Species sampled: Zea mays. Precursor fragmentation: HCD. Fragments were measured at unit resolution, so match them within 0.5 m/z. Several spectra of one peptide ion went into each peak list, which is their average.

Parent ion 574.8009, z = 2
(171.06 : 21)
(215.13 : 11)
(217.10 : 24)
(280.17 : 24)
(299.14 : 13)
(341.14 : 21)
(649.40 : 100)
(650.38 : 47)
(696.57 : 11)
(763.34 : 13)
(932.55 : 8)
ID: ESVALGGGPAYK, 60%
Peak annotations:
649.40 → y7+
932.55 → y10+
217.10 → b2+
299.14 → b3-NH3+
650.38 → y7+ isotope